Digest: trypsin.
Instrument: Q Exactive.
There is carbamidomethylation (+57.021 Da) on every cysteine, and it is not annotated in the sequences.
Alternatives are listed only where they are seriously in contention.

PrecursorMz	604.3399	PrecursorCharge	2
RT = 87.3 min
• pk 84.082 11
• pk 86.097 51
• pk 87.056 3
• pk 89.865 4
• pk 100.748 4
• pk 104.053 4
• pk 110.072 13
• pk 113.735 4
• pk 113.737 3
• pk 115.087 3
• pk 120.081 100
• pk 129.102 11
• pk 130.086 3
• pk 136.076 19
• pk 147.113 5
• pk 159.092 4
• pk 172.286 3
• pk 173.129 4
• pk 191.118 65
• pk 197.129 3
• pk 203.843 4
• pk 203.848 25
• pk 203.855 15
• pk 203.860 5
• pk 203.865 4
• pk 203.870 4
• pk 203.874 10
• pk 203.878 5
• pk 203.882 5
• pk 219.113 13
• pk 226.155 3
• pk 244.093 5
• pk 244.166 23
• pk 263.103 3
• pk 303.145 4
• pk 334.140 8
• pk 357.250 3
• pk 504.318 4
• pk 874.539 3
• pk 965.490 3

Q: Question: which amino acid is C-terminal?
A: Lysine, K.

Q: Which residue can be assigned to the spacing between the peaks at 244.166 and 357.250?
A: A difference of 113.084 is observed; it matches leucine or isoleucine (L/I), residue mass 113.084.

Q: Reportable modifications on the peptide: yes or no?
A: No, none.

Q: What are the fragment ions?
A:
147.113 → y(1) +K
244.166 → y(2) +P
357.250 → y(3) +L
504.318 → y(4) +F
874.539 → y(8)
219.113 → b(2) +AF
334.140 → b(3) +D
129.102 → y(1)-H2O
130.086 → y(1)-NH3
226.155 → y(2)-H2O
191.118 → a(2)
263.103 → internal FD
84.082 → K-NH3 immonium
86.097 → L/I immonium
120.081 → F immonium

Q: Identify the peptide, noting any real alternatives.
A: AFDGSILFLPK (near certain)

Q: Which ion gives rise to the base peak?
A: m/z 120.081 = F immonium; the immonium ion of phenylalanine.

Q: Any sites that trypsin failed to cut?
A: Count: 0.

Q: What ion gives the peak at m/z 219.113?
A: m/z 219.113 is labelled b(2), which refers to the first 2 residues (AF), charge 1+.

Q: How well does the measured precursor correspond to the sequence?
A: Since the calculated m/z is 604.3397, the error works out to +0.3 ppm.